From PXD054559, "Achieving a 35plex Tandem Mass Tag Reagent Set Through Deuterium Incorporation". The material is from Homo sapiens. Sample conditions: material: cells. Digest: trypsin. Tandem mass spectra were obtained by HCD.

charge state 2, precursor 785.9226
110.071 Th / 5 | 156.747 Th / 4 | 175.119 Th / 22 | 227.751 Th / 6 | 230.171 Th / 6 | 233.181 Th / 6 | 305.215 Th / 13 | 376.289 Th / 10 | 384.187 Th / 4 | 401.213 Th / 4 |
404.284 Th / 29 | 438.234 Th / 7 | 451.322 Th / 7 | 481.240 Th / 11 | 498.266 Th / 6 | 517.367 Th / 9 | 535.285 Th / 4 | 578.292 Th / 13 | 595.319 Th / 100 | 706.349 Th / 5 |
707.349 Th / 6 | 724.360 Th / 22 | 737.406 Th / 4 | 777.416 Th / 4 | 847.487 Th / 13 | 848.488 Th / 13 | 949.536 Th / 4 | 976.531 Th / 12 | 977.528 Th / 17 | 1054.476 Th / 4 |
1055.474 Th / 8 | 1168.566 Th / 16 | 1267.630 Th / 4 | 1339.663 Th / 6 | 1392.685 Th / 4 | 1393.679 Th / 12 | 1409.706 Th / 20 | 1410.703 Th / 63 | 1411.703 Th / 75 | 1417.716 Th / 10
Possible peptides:
#1 (+304.21)-VLGTGDEPPPER, almost certain, 99%
Chemical formula: C62[13C]7H112N16[15N]2O23
Calculated monoisotopic mass: 1569.8323 Da
Precursor error: -1.1 ppm
Cleavages seen: 7 of 11
Observed mass: 1569.831 Da
Termini: one end was not made by the enzyme
Interpreted peaks: y_1 (175.119), tag ion (305.215), a_1 (376.289), y_3-NH3 (384.187), y_3 (401.213), b_1 (404.284), y_4-NH3 (481.240), y_4 (498.266), b_2 (517.367), y_5-NH3 (578.292), y_5 (595.319), y_6-H2O (706.349), y_6 (724.360), precursor-NH3++ (777.416), b_6 (847.487), b_6 isotope (848.488), b_7 (976.531), y_10 (1054.476)